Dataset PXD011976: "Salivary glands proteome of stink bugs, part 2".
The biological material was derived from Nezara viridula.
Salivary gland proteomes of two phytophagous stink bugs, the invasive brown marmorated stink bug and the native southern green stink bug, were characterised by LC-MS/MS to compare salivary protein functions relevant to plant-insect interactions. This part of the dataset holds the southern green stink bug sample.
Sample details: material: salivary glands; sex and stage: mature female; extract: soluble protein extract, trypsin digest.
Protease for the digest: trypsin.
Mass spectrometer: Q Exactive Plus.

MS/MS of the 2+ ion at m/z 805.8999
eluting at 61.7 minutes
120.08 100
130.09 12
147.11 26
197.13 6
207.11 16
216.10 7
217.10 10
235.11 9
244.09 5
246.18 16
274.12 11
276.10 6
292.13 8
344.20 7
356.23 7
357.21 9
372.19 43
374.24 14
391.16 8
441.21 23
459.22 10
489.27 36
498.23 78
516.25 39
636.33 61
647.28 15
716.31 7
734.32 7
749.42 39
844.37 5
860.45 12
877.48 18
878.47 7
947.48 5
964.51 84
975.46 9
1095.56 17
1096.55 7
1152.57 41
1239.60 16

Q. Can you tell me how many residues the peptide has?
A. 14 residues in total.

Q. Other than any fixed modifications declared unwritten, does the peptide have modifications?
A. Yes, list cyclisation to pyroglutamate on the N-terminus.

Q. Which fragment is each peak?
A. 120.08 is immonium F, 964.51 is y8, 498.23 is b5-H2O, 636.33 is y5, 372.19 is b3, 1152.57 is y10, 749.42 is y6, 516.25 is b5, 489.27 is y4, 147.11 is y1, 441.21 is b4-H2O, 877.48 is y7, 1095.56 is y9, 207.11 is b2-H2O, 246.18 is y2, 1239.60 is y11, 647.28 is b6, 374.24 is y3, 860.45 is y7-NH3, 130.09 is y1-NH3, 274.12 is int FSG-H2O, 459.22 is b4, 217.10 is int FS-H2O, 357.21 is y3-NH3, 235.11 is int FS, 975.46 is b9, 391.16 is int FDQ, 292.13 is int FSG, 734.32 is b7, 716.31 is b7-H2O, 216.10 is int SQ, 356.23 is y3-H2O, 344.20 is a3, 197.13 is a2, 276.10 is int SGM, 244.09 is int DQ, 844.37 is b8-H2O, 947.48 is y8-NH3

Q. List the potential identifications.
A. [Gln->pyro-Glu]-QIFSGMSQIFDQVK
Chance of being right: 99%

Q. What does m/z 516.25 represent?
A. Peak at m/z 516.25, assigned b5: the first 5 residues (QIFSG), charge 1+.

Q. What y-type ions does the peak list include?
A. y1, y2, y3, y4, y5, y6, y7, y8, y9, y10 and y11.

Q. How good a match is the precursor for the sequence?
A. Using the theoretical m/z of 805.8978, one obtains an error of +2.6 ppm.